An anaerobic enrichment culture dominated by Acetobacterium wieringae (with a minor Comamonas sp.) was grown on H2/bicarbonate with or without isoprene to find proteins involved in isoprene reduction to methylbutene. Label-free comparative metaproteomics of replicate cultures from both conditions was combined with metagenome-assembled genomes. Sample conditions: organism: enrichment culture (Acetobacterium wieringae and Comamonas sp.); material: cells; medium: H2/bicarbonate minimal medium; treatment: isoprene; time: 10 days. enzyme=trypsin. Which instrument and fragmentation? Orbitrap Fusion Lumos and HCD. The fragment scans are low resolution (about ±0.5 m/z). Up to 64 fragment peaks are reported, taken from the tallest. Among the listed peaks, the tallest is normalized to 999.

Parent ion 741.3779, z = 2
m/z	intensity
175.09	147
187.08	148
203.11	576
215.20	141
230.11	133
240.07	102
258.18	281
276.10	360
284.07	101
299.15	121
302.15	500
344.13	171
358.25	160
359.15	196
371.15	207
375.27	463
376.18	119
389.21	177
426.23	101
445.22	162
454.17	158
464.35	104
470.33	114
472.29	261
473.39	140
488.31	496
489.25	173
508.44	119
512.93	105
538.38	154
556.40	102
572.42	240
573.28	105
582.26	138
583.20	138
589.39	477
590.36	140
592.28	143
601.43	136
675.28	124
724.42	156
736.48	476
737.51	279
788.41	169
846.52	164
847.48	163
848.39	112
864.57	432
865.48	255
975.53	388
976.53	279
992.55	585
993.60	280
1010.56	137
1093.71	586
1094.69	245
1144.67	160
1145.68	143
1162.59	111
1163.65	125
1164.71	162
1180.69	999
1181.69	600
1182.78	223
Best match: SDVSTQQFTIVEK
Assignment confidence: 99%
Share of listed intensity explained: 69%
Bonds covered: 10 of 12
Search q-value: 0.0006
Precursor neutral mass: 1480.741 Da
Matched peaks:
276.10: y2+
375.27: y3+
488.31: y4+
589.39: y5+
736.48: y6+
864.57: y7+
992.55: y8+
1093.71: y9+
1180.69: y10+
203.11: b2+
302.15: b3+
389.21: b4+
258.18: y2-H2O+
358.25: y3-NH3+
470.33: y4-H2O+
572.42: y5-NH3+
846.52: y7-H2O+
975.53: y8-NH3+
1163.65: y10-NH3+
284.07: b3-H2O+
371.15: b4-H2O+
472.29: b5-H2O+
175.09: a2+
376.18: y3+ M+1
489.25: y4+ M+1
573.28: y5-NH3+ M+1
590.36: y5+ M+1
737.51: y6+ M+1
865.48: y7+ M+1
993.60: y8+ M+1
1094.69: y9+ M+1
1181.69: y10+ M+1